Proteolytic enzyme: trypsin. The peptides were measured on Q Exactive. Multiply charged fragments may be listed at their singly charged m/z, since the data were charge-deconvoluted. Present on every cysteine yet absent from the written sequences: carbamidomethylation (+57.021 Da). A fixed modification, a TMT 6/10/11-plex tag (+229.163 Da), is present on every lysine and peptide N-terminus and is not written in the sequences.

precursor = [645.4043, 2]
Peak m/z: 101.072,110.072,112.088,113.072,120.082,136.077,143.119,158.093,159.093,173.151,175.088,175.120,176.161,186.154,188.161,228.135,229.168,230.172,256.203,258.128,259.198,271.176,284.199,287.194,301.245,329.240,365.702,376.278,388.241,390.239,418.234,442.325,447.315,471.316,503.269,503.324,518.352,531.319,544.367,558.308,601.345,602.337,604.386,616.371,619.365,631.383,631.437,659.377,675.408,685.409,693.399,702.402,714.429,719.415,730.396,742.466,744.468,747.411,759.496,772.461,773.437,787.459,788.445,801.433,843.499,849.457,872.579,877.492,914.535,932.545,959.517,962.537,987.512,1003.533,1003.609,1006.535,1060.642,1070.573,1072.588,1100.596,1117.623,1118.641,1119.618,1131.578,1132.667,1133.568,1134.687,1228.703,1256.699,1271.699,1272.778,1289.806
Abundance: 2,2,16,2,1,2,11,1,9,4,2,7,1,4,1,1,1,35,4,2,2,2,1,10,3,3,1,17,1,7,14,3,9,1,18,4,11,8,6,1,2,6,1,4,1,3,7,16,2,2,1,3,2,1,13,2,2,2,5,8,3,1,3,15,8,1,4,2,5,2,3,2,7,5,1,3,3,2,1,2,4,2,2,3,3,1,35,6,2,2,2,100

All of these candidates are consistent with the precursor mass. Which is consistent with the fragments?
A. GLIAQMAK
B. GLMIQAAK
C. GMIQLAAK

It's C: GMIQLAAK. Compare the matched b and y ions: 6 for A, 10 for B and 13 for C.

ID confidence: high, 99%
Labelled peaks: 1289.806 (precursor), 230.172 (intact tag), 376.278 (y1), 659.377 (b4), 418.234 (b2), 518.352 (y3), 287.194 (b1), 447.315 (y2), 772.461 (b5), 531.319 (b3), 843.499 (b6), 631.437 (y4), 390.239 (a2), 759.496 (y5), 914.535 (b7), 503.324 (a3), 872.579 (y6), 631.383 (a4), 259.198 (a1), 101.072 (imm(Q)), 744.468 (a5), 742.466 (y5-NH3)